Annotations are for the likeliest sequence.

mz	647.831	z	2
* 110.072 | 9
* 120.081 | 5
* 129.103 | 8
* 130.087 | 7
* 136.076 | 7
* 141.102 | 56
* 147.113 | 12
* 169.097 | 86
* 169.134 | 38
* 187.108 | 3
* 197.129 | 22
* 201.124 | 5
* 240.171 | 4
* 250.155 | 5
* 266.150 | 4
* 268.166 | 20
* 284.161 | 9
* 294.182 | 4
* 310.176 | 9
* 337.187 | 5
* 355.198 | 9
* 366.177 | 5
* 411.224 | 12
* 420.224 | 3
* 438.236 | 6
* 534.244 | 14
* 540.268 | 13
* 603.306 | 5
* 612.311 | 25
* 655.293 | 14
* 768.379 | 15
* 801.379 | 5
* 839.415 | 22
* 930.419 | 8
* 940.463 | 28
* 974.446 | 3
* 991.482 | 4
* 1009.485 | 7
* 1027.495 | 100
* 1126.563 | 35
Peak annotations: 147.113 (y1), 310.176 (y2), 411.224 (y3), 540.268 (y4), 655.293 (y5), 768.379 (y6), 839.415 (y7), 940.463 (y8), 1027.495 (y9), 1126.563 (y10), 612.311 (y11^2), 169.097 (b2), 268.166 (b3), 355.198 (b4), 129.103 (y1-H2O), 130.087 (y1-NH3), 1009.485 (y9-H2O), 603.306 (y11-H2O^2), 250.155 (b3-H2O), 337.187 (b4-H2O), 438.236 (b5-H2O), 141.102 (a2), 240.171 (a3), 169.134 (int PV-CO), 187.108 (int VS), 197.129 (int PV), 266.150 (int PVS-H2O), 284.161 (int PVS), 136.076 (immonium Y)
First choice: APVSTALDETYK
How sure: 99%
Modifications: none
Calculated monoisotopic mass: 1293.6452 Da
Cleavages seen: 11 of 11
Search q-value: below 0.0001
Source protein: D-amino acid dehydrogenase (dadA, Q7N3Z6)
Location: 287-298
Protein's organism: Photorhabdus laumondii
Measured neutral mass: 1293.647 Da

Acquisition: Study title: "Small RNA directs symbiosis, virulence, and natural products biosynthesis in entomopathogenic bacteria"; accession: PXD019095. Taxonomy: Photorhabdus laumondii. The peptides come from proteins digested with trypsin. The spectra were recorded on Q Exactive.